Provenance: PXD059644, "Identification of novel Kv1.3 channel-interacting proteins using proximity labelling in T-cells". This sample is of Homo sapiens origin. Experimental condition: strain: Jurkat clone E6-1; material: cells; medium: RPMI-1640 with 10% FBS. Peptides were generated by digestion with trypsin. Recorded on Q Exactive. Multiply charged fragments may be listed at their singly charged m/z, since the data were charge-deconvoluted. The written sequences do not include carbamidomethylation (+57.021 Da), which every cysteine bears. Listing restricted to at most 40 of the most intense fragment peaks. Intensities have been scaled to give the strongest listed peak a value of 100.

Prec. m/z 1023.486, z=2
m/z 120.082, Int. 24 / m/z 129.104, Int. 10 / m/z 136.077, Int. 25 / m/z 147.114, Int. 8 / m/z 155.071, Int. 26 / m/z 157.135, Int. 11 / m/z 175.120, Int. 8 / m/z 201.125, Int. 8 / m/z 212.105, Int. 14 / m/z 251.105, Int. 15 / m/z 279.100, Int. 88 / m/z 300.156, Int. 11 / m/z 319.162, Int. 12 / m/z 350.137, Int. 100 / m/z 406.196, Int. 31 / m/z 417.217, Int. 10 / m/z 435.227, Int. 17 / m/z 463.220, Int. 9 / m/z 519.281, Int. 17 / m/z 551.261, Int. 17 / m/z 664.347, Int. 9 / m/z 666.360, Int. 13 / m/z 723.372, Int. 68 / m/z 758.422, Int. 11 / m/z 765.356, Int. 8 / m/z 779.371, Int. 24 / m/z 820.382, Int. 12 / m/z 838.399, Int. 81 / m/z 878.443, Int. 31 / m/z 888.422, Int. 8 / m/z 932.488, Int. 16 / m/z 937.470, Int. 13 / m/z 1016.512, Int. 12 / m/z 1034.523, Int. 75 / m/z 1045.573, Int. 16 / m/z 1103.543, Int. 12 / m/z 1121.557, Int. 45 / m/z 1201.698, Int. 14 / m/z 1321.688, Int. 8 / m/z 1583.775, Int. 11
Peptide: YDAIFDSLSPVN[Deamidated]GFLSGDK
Certainty: confident
PTMs: deamidation on N12 | Theoretical neutral mass: 2044.9630 Da | Explained intensity: 74% | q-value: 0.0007 | Organism: Homo sapiens | Neutral mass: 2044.957 Da | Order not fixed by the main ion series: Y1-D2, F5-L8, G13-F14, G17-D18
Fragment assignments:
120.082 immonium F
129.104 y1-H2O
136.077 immonium Y
147.114 y1
201.125 internal SL
251.105 a2
279.100 b2
300.156 internal DAI
319.162 y3
350.137 b3
406.196 y4
435.227 a4
463.220 b4
519.281 y5
723.372 y7
820.382 y8-H2O
838.399 y8
937.470 y9
1016.512 y10-H2O
1034.523 y10
1103.543 y11-H2O
1121.557 y11
1583.775 y15